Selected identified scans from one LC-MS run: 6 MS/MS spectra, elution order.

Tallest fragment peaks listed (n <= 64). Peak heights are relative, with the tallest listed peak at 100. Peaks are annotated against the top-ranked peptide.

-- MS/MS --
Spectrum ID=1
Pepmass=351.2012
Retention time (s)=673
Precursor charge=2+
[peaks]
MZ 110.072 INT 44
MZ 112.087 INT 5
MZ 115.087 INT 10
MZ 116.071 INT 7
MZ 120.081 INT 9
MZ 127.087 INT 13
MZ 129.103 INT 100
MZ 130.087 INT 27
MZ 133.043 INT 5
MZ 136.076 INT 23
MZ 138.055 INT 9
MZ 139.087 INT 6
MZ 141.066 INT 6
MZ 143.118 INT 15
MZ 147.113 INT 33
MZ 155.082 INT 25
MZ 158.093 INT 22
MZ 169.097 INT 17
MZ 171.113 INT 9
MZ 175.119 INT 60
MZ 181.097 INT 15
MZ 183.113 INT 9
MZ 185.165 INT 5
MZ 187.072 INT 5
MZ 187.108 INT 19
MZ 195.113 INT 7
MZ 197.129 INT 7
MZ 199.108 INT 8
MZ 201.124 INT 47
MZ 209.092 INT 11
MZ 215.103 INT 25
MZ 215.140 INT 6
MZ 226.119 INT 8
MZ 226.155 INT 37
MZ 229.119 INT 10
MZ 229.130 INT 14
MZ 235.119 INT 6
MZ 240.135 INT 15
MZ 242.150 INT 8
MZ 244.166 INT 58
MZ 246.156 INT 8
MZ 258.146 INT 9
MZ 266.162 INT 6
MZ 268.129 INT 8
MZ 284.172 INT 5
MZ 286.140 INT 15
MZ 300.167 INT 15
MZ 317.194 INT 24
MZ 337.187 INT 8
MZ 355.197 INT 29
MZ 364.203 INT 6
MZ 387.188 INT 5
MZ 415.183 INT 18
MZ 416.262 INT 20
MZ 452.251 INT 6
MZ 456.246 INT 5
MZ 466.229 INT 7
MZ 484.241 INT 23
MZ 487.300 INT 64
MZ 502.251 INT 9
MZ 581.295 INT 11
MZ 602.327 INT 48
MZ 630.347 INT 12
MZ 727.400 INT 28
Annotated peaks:
* 487.300 = y5
* 175.119 = y1
* 602.327 = y6
* 215.103 = b2
* 317.194 = y3
* 158.093 = y1-NH3
* 416.262 = y4
* 187.108 = a2
* 286.140 = b3
* 300.167 = y3-NH3
* 229.130 = y2-NH3
* 258.146 = a3
* 246.156 = y2
* 268.129 = b3-H2O
* 242.150 = internal AVA
* 456.246 = b5
* 112.087 = Imm-R-NH3
Proposed peptide: VDAVAAR
Probability correct: 0.99
PTMs: none
Intensity explained: 32%
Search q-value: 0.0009
Observed mass: 700.388 Da
Order not fixed by the main ion series: none

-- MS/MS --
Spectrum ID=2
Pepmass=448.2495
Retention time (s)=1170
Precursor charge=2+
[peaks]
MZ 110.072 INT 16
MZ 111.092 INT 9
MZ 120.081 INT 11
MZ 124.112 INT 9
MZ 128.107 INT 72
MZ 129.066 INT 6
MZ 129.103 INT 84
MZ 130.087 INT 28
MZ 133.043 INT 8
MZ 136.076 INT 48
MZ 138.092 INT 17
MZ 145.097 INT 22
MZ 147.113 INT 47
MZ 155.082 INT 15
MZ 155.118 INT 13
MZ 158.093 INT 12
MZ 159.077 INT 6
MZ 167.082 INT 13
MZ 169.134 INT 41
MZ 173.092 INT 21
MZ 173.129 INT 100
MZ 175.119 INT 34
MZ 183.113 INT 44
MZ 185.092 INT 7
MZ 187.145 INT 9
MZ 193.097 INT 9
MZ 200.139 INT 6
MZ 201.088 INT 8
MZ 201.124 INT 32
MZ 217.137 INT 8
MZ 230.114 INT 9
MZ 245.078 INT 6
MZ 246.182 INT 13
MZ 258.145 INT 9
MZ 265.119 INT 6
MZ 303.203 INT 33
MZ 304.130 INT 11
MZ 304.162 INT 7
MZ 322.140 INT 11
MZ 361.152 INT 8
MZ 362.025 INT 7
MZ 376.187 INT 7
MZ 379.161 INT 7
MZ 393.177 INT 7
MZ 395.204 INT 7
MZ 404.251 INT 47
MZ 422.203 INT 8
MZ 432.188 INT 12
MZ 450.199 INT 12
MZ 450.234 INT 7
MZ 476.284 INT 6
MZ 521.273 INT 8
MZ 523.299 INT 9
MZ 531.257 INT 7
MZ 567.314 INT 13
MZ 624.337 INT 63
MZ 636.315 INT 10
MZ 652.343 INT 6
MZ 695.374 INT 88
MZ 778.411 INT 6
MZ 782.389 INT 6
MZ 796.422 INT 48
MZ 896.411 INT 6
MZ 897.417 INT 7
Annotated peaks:
* 173.129 = a2
* 695.374 = y7
* 129.103 = y1-H2O
* 624.337 = y6
* 796.422 = y8
* 136.076 = Imm-Y
* 147.113 = y1
* 404.251 = y4
* 183.113 = b2-H2O
* 303.203 = y3
* 201.124 = b2
* 130.087 = y1-NH3
* 145.097 = internal TA-CO
* 173.092 = internal TA
* 155.082 = internal TA-H2O
* 246.182 = y2
* 567.314 = y5
* 304.130 = internal GYT-H2O
* 322.140 = internal GYT
* 230.114 = internal TAG
* 258.145 = internal TGV
* 393.177 = internal TAGY
* 379.161 = internal GYTG
* 304.162 = y6-NH3^2+
* 159.077 = internal TG
* 129.066 = internal AG
* 778.411 = y8-H2O
* 265.119 = internal YT
Proposed peptide: VTAGYTGVK
Probability correct: 0.99
PTMs: none
Intensity explained: 65%
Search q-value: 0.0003
Source protein: Microtubule-actin cross-linking factor 1, isoforms 1/2/3/4 (Macf1, Q9QXZ0)
Location: 207-215
Observed mass: 894.484 Da
Order not fixed by the main ion series: none

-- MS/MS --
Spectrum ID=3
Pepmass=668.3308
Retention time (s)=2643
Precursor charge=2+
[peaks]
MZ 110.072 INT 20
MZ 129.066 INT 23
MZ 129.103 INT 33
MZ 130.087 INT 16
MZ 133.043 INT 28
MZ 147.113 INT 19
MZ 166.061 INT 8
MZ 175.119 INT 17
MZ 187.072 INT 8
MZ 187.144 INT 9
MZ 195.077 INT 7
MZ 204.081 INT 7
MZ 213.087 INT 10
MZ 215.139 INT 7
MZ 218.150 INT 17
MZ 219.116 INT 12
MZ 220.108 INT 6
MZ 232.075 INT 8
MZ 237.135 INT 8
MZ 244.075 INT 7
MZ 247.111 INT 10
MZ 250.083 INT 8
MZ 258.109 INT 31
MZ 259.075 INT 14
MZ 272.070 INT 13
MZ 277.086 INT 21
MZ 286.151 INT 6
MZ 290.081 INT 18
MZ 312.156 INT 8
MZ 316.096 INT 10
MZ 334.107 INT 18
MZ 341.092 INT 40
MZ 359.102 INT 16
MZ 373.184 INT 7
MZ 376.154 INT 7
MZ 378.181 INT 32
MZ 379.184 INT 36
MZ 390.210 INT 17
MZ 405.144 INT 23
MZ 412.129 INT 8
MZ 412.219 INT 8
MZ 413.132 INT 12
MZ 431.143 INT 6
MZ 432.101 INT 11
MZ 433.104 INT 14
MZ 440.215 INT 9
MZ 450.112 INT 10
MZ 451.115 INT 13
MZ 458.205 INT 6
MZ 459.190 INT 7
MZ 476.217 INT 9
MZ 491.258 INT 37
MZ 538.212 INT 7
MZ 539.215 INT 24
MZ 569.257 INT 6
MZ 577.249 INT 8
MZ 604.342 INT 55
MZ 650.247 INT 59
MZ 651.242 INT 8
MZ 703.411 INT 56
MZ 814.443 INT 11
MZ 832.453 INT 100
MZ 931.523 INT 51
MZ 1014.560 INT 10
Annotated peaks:
* 832.453 = y7
* 703.411 = y6
* 604.342 = y5
* 931.523 = y8
* 491.258 = y4
* 258.109 = b3
* 129.066 = b2
* 405.144 = b4
* 334.107 = internal GEM(+15.99)
* 390.210 = y3
* 175.119 = y1
* 814.443 = y7-H2O
* 1014.560 = y9-CH4SO
* 316.096 = internal GEM(+15.99)-H2O
* 440.215 = b5-CH4SO
* 376.154 = internal EM(+15.99)V
* 373.184 = y3-NH3
* 286.151 = y2-NH3
* 569.257 = b6-CH4SO
Proposed peptide: AGEM(+15.99)VEVLTSQR
Probability correct: 0.90
PTMs: oxidation on M4
Intensity explained: 43%
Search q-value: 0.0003
Source protein: SEC14-like 3 (S. cerevisiae) (Sec14l3, Q5SQ27)
Location: 331-342
Observed mass: 1334.647 Da
Order not fixed by the main ion series: A1-G2, S10-Q11

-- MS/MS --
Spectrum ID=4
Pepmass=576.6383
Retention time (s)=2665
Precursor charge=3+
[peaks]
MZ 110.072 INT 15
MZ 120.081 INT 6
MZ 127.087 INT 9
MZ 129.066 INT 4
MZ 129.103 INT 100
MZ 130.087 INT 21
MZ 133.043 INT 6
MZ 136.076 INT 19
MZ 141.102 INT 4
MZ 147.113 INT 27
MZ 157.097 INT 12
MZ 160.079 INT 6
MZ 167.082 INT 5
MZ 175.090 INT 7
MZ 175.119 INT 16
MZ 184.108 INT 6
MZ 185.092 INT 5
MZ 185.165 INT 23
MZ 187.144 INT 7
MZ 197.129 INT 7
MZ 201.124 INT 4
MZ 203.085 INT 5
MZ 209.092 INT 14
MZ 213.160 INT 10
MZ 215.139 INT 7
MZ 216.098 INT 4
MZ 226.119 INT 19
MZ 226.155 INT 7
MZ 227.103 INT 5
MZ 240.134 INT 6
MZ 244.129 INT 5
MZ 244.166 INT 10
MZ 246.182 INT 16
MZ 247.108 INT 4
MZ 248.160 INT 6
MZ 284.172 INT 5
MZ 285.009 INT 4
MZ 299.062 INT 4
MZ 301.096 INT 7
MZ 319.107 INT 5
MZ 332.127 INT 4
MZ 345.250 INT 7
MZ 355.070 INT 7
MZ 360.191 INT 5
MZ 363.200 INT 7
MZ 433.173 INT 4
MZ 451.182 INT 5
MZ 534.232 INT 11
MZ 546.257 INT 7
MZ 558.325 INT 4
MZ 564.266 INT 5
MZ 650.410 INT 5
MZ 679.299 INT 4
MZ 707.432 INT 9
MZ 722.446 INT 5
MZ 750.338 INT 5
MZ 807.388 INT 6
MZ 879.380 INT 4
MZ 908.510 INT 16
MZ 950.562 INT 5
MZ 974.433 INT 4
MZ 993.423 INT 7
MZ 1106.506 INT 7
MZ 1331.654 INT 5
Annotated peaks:
* 185.165 = a2
* 175.119 = y1
* 213.160 = b2
* 363.200 = y3
* 1106.506 = y10
* 993.423 = y9
* 1331.654 = y12
* 750.338 = y7
* 679.299 = y6
* 879.380 = y8
Proposed peptide: VLSPPKLNEANSDTSR
Probability correct: 0.90
PTMs: none
Intensity explained: 15%
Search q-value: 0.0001
Source protein: Ran-binding protein 3 (Ranbp3, Q9CT10)
Location: 255-270
Observed mass: 1726.893 Da
Order not fixed by the main ion series: V1-L2, S3-P4, P5-K6, N11-D13, T14-S15

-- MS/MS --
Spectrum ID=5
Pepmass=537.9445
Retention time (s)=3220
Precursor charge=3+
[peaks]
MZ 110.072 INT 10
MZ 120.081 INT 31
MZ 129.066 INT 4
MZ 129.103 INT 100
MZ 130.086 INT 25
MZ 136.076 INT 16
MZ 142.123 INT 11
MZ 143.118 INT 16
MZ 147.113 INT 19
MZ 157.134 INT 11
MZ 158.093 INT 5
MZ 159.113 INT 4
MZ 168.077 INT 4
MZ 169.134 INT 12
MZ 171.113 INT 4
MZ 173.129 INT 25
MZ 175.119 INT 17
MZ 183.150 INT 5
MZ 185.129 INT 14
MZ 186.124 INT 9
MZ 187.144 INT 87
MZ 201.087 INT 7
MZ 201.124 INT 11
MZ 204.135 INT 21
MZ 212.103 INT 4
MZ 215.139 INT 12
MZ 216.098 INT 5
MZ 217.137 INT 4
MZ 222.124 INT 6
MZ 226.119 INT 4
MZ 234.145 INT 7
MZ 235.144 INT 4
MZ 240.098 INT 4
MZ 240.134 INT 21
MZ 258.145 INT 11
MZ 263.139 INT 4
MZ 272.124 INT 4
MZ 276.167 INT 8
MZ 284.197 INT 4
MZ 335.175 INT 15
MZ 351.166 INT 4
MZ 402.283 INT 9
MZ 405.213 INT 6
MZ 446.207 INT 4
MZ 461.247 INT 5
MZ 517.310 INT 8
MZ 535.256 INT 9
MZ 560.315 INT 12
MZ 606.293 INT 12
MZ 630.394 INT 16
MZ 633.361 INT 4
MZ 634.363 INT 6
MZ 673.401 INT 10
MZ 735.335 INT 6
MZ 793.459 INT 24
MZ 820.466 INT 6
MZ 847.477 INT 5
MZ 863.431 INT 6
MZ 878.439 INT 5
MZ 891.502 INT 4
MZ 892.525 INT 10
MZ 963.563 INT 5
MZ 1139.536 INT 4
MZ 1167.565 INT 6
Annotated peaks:
* 129.103 = y1-H2O
* 187.144 = a2
* 120.081 = Imm-F
* 130.086 = y1-NH3
* 204.135 = y2
* 147.113 = y1
* 335.175 = y3
* 215.139 = b2
* 606.293 = y6
* 535.256 = y5
* 186.124 = y2-H2O
* 405.213 = internal EKF
* 735.335 = y7
* 863.431 = y8
* 1139.536 = y10
* 272.124 = internal EAA
* 446.207 = y4-H2O
Proposed peptide: TIEKFEKEAAEMGK with an M+1 precursor
Probability correct: 0.90
PTMs: none
Intensity explained: 48%
Observed mass: 1610.812 Da (M+1 peak)
Order not fixed by the main ion series: T1-I2, E3-K4, F5-E6, A10-E11
Likely also present: QGAFLVNTAR (2+, m/z 538.80): y1 175.119, y4 461.247, y5 560.315, y6 673.401, y7 820.466, y8 891.502

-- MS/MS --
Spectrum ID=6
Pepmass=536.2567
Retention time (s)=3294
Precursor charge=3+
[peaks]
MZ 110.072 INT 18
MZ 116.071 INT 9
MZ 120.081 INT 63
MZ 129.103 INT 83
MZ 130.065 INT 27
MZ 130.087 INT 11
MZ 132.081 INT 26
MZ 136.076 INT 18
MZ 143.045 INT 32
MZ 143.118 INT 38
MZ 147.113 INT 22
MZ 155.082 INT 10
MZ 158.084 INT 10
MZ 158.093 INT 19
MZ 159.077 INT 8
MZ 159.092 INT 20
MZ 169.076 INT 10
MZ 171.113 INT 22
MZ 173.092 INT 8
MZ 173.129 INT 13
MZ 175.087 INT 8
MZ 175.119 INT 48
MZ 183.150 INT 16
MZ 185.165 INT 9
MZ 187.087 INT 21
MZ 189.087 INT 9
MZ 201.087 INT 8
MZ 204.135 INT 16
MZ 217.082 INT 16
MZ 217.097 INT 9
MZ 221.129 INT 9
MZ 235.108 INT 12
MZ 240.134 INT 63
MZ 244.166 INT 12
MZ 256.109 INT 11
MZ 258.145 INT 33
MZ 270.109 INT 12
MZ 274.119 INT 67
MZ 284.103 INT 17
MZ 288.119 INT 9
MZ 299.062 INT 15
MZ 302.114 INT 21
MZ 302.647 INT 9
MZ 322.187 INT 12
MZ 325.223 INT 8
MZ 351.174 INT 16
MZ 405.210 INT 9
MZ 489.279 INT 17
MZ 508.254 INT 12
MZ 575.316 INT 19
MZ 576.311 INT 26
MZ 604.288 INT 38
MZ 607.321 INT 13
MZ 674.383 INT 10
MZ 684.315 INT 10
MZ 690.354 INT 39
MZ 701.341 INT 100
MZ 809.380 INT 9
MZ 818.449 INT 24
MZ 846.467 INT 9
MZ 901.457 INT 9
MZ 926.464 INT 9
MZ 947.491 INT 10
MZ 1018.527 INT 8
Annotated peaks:
* 274.119 = a2
* 240.134 = internal GLS-H2O
* 175.119 = y1
* 690.354 = y7
* 258.145 = internal GLS
* 576.311 = y6
* 818.449 = y8
* 302.114 = b2
* 159.092 = Imm-W
* 158.093 = y1-NH3
* 284.103 = b2-H2O
* 489.279 = y5
* 270.109 = internal ASE-H2O
* 947.491 = y9
* 288.119 = internal ASE
* 1018.527 = y10
Proposed peptide: DWASEAEKNSGGLSR
Probability correct: 0.99
PTMs: none
Intensity explained: 33%
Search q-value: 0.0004
Source protein: Cingulin (Cgn, P59242)
Location: 884-898
Observed mass: 1605.748 Da
Order not fixed by the main ion series: D1-W2, A3-E5, G11-S14

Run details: Sample species: Mus musculus. Digestion was done with trypsin. MS/MS on Q Exactive HF, fragmentation by HCD.